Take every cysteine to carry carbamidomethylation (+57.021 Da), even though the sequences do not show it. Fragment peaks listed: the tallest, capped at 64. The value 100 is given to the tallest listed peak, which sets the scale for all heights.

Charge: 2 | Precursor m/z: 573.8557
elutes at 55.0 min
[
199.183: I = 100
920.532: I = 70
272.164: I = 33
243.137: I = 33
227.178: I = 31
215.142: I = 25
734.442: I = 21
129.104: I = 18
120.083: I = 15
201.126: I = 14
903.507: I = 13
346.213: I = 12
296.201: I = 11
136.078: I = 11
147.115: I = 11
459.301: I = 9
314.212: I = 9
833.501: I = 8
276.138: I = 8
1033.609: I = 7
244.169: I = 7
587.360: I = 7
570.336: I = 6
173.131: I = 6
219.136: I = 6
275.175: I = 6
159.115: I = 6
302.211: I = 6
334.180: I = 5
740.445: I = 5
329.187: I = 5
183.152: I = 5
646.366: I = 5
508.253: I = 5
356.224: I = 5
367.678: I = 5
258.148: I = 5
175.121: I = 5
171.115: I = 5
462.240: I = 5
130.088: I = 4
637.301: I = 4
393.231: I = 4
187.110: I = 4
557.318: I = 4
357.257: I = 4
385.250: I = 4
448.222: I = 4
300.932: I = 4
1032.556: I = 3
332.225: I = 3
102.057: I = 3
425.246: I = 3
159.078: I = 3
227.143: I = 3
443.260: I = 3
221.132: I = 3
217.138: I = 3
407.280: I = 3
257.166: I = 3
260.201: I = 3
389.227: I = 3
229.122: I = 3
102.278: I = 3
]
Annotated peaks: 120.08 (imm. F); 129.10 (y1-H2O); 130.09 (y1-NH3); 147.12 (y1); 159.12 (internal SV-CO); 173.13 (internal IS-CO); 187.11 (internal SV); 199.18 (a2); 201.13 (internal IS); 227.18 (b2); 257.17 (y2-H2O); 258.15 (y2-NH3); 275.18 (y2); 276.14 (internal FQ); 296.20 (b3-H2O); 314.21 (b3); 329.19 (y3-NH3); 334.18 (internal SVF); 346.21 (y3); 459.30 (y4); 462.24 (internal SVFQ); 570.34 (y5-NH3); 587.36 (y5); 833.50 (y7); 903.51 (y8-NH3); 920.53 (y8); 1033.61 (y9)
ID: IISVFQLAQK
Estimated probability: 0.99
Alternative assignments: none close
Modifications: none
Molecular formula: C54H91N13O14
Matched intensity: 61%
Cleavages seen: 8 of 9
From protein: YihY/virulence factor BrkB family protein (RAK27_00485, A0AAW9JNS0)
Residues: 14-23
Protein's organism: Carnobacterium maltaromaticum
Stretches of unproven order: V4-F5

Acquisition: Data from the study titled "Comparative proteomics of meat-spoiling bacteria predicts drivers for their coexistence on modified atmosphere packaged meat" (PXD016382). Sample conditions: material: bacterial cells; medium: meat simulation medium; time: exponential growth phase. Cleavage enzyme: trypsin. Mass spectrometer: Q Exactive HF-X. Fragmentation method: HCD.